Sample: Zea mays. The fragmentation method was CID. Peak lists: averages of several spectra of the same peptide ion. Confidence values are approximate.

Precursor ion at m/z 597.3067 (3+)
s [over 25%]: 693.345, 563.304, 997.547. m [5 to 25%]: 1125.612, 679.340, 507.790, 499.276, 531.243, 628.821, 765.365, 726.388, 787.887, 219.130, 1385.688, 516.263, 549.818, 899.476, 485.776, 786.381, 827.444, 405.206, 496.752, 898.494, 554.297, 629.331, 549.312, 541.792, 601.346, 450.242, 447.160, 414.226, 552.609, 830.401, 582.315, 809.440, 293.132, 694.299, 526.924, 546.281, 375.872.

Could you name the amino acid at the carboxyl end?
It is leucine or isoleucine (L/I).

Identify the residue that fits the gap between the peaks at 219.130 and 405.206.
The residue mass of tryptophan (W) is 186.079, which matches the gap of 186.076.

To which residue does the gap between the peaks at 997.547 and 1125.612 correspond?
Here the gap is 128.065, a match for glutamine (Q) with its residue mass of 128.059.

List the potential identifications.
AHAVHPITAVQMEWSL - 99%

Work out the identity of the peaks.
219.13: y2 | 405.21: y3 | 414.23: b8(2+) | 447.16: int. MEW | 499.28: b10(2+) | 516.26: b5 | 554.30: b11-H2O(2+) | 563.30: b11(2+) | 628.82: b12(2+) | 629.33: b12(2+) iso1 | 693.35: b13(2+) | 726.39: b7 | 786.38: b14(2+) | 809.44: b8-H2O | 827.44: b8 | 898.49: b9 | 997.55: b10 | 1125.61: b11 | 1385.69: b13

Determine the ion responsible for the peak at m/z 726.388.
m/z 726.388 corresponds to b7, i.e. the first 7 residues (AHAVHPI), charge 1+.

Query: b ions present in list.
b5, b7, b8, b9, b10, b11, b12, b13 and b14.